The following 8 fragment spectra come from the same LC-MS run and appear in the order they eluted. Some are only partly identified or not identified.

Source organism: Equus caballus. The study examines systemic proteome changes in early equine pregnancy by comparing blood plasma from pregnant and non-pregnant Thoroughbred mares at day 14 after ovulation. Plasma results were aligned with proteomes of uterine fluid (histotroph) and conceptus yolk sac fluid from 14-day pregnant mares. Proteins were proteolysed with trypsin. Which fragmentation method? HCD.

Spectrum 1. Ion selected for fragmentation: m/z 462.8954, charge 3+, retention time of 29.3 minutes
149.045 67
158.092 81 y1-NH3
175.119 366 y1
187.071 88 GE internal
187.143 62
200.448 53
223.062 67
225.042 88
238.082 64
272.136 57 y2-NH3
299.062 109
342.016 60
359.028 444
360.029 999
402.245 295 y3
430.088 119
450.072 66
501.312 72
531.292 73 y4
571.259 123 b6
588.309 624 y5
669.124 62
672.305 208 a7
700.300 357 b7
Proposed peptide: GGNRGEEVGELNR - confident, 99%
Molecular formula: C54H91N21O22 | Calculated mass: 1385.6648 Da | Bonds covered: 6 of 12 | Protein match: 2',3'-cyclic-nucleotide 3'-phosphodiesterase (CNP, A0A5F5PLR4)

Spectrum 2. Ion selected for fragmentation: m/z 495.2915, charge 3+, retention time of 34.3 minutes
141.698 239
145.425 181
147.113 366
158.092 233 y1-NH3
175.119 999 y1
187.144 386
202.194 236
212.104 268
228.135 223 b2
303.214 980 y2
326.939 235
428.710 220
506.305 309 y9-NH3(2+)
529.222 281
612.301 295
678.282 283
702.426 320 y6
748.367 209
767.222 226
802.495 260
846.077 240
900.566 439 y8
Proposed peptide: VQEVQVVGVKDKR - probable, 90%
Molecular formula: C64H114N20O20 | Calculated mass: 1482.8518 Da | Bonds covered: 5 of 12 | Protein match: Medium-chain acyl-CoA ligase ACSF2, mitochondrial (ACSF2, A0A3Q2KMW6)

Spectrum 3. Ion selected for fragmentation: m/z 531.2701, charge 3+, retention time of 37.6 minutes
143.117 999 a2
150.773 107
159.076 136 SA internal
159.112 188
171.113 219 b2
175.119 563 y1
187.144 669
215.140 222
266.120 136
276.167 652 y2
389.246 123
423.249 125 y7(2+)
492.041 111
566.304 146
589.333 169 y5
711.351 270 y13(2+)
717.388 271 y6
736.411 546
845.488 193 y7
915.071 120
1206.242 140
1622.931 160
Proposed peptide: AVSASDSEKQALETR - probable, 90%
Molecular formula: C64H110N20O27 | Calculated mass: 1590.7849 Da | Bonds covered: 6 of 14 | Protein match: Inter-alpha-trypsin inhibitor heavy chain 4 (ITIH4, A0A3Q2H3F6)

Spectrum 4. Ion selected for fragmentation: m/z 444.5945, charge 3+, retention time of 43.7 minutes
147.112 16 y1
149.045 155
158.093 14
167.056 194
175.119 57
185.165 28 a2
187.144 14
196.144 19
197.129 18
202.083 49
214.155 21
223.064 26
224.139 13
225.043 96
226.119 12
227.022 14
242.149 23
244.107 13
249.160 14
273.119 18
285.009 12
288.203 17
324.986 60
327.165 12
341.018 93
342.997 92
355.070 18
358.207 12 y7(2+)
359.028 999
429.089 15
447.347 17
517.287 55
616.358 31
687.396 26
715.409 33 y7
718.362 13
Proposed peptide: VLQLYPSNKAAK - possible, 60% / anything else - possible, 40%

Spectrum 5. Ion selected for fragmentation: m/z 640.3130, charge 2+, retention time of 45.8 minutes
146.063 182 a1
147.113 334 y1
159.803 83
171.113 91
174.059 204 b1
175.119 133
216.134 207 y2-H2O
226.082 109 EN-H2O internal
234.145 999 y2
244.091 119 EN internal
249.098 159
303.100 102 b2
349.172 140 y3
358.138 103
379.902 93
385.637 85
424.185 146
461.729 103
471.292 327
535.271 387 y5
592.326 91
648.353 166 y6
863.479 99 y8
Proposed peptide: (+42.01)-MENSKISVDSK - confident, 99%
Molecular formula: C52H90N14O21S | Calculated mass: 1278.6126 Da | Bonds covered: 8 of 10

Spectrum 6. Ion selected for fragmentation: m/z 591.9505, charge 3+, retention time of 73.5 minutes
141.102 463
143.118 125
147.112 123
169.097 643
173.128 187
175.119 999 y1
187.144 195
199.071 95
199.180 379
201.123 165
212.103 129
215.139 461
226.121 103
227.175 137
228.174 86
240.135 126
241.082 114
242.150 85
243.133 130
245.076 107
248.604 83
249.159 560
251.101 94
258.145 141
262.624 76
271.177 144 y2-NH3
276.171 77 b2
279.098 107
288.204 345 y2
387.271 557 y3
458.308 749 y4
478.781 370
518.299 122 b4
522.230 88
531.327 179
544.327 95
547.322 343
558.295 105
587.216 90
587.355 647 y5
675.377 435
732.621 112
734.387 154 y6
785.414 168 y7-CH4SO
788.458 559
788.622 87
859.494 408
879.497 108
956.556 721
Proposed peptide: FKLEEDYDM(+15.99)EAVLR - confident, 99%
Molecular formula: C78H120N18O27S | Calculated mass: 1772.8291 Da | Bonds covered: 8 of 13 | Protein match: Serpin B6 (SERPINB6, A0A9L0SEM8)

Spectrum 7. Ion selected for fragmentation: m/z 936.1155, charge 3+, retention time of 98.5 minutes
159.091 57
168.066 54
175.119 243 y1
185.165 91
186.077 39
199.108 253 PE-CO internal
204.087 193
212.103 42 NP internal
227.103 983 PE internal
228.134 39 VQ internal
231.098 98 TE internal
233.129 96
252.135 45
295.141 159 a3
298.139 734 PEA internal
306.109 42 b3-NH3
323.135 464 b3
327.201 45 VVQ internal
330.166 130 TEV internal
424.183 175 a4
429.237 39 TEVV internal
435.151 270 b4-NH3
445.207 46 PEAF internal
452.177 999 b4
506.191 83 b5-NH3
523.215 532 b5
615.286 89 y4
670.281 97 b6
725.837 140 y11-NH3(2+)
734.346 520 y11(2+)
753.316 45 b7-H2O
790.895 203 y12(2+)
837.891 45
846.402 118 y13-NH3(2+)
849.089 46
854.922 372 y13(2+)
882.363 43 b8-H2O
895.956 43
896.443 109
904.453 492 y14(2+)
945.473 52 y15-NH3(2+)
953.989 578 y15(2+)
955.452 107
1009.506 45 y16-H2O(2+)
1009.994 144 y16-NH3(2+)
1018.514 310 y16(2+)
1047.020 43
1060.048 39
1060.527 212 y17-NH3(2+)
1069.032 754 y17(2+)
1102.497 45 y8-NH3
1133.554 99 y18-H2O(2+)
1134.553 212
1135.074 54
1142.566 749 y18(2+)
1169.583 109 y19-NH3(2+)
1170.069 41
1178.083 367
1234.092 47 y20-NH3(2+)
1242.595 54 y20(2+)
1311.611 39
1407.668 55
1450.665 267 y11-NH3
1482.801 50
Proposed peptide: (-17.03)-QNPEAFTEVVQLPNHFSNRYYNR - confident, 99%
Molecular formula: C126H180N36O38 | Calculated mass: 2805.3259 Da | Bonds covered: 12 of 22 | Protein match: Stanniocalcin-1 (STC1, A0A9L0SBT2)

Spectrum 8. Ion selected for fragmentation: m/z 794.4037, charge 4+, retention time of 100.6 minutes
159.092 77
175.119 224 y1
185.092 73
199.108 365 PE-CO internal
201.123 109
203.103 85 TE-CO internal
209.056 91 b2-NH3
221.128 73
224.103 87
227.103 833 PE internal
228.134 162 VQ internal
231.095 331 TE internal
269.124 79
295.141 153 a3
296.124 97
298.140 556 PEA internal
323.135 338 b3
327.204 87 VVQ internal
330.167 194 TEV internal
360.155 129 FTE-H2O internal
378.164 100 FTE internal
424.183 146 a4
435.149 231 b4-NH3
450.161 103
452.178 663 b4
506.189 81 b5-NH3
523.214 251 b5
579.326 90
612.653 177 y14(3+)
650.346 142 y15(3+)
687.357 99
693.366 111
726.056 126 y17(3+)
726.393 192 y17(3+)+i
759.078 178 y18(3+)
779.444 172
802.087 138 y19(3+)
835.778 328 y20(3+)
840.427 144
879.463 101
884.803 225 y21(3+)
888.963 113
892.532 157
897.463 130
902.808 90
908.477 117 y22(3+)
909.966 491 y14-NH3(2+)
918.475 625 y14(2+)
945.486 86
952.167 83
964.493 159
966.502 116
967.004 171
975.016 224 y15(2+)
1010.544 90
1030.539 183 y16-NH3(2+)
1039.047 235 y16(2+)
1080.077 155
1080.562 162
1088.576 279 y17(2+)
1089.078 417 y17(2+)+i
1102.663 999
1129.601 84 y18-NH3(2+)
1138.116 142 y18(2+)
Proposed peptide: (-17.03)-QNPEAFTEVVQLPNHFSNRYYNRLVR - probable, 90%
Molecular formula: C143H212N42O41 | Calculated mass: 3173.5795 Da | Bonds covered: 11 of 25 | Protein match: Stanniocalcin-1 (STC1, A0A9L0SBT2)
Probable second peptide in the scan: NGPSEPILTVSLFGR (2+, m/z 793.93): b3 269.124, y5 579.326, y7 779.444, y10 1102.663